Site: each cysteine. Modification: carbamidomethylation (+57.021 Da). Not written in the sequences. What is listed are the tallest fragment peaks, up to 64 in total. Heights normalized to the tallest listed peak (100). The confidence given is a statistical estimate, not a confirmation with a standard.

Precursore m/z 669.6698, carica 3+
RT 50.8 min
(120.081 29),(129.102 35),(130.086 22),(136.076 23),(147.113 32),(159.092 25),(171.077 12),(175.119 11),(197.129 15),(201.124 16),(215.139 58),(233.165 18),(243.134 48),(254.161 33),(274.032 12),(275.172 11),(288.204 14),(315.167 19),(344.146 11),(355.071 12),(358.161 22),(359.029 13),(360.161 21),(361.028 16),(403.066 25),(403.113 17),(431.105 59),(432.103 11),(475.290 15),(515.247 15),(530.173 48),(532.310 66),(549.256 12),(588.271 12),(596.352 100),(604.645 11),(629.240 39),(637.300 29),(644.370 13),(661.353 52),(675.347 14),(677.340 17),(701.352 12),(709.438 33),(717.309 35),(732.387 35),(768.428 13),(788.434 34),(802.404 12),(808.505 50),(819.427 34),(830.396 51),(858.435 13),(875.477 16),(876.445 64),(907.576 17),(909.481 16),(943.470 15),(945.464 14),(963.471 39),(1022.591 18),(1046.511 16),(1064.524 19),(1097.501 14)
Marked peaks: 532.310 y5, 876.445 y9, 215.139 a2, 661.353 y6, 830.396 b7, 243.134 b2, 963.471 y10, 732.387 y7, 129.102 y1-H2O, 717.309 b6, 819.427 y8, 147.113 y1, 130.086 y1-NH3, 358.161 b3, 360.161 internal IDM, 1064.524 y11, 1046.511 y11-H2O, 201.124 internal SL, 475.290 y4, 943.470 b8, 945.464 y10-H2O, 858.435 y9-H2O, 802.404 y8-NH3, 344.146 internal DID, 275.172 y2
Match: LEDIDMLLTSGSAEGSLQK (confidence 0.99)
Elemental formula: C84H143N21O33S
Precursor error: -0.1 ppm
Cleavages seen: 14 of 18
Source protein: Outer dynein arm-docking complex subunit 4 (ODAD4, Q96NG3)
Position in protein: 278-296
Taxon: Homo sapiens
Precursor neutral mass: 2005.988 Da
Residues the ladder does not order: L1-E2, I4-M6, S16-L17

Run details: Organism of origin: Homo sapiens. Ion dissociation was performed by HCD.